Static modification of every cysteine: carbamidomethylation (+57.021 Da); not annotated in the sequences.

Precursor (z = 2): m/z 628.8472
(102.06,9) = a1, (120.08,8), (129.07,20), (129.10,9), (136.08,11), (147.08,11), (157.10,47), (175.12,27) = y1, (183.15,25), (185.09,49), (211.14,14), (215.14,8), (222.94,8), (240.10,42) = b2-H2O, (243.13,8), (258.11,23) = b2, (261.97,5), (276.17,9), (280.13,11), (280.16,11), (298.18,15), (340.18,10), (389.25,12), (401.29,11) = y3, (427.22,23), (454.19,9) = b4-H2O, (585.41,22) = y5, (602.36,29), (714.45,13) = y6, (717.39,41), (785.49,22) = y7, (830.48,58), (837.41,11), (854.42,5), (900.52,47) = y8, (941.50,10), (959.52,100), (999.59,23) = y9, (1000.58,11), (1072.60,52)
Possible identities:
- EQVDAEAILLR (high, 99%)
Modified residues: none
Molecular formula: C54H93N15O19
Share of listed intensity explained: 28%
Bond coverage: 7 of 10
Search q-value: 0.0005

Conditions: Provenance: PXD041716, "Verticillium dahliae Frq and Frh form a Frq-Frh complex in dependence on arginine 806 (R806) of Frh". The sample material stems from Verticillium dahliae JR2. The sample: strain: JR2; material: mycelium; medium: simulated xylem medium; time: 2 days; extract: GFP pull-down eluate. Digestion of the proteins employed trypsin. Mass spectrometer: Q Exactive HF. The peak lists were processed by MaxQuant, which moves fragments of known charge to their 1+ m/z.